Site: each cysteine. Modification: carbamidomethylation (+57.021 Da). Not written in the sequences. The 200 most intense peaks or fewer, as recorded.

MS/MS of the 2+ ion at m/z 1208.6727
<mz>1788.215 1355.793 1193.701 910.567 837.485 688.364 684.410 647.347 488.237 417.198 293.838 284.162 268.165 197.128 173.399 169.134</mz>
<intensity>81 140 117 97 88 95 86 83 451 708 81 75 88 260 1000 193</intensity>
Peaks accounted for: y4+ at 417.198, y5+ at 488.237, int VP at 197.128, int VP-CO at 169.134, b14+ at 1355.793, b9+ at 910.567, int VPA at 268.165, b7+ at 684.410, int PVS at 284.162
Candidate: LFGVPAVLLTSLGSPIYTVAPVSD - 90%
Formula: C114H182N24O33
Calculated mass: 2415.3301 Da
Explained intensity: 58%
Bonds covered: 5 of 23
Protein match: Protoporphyrinogen oxidase (FEAC_01850, A0A0D8FY47)
Position in protein: 267-290
Species: Ferrimicrobium acidiphilum
Termini: one end was not made by the enzyme

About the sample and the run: Sample: Ferrimicrobium acidiphilum DSM 19497. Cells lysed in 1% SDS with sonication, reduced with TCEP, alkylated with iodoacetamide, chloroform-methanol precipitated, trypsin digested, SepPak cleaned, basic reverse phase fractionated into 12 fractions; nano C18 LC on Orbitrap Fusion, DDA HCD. Conditions of this sample: run type: fraction series; strain: DSM 19497; material: cells; fraction: basic reverse phase fraction 11. Peptides were generated by digestion with trypsin. Acquisition: HCD on Orbitrap Fusion.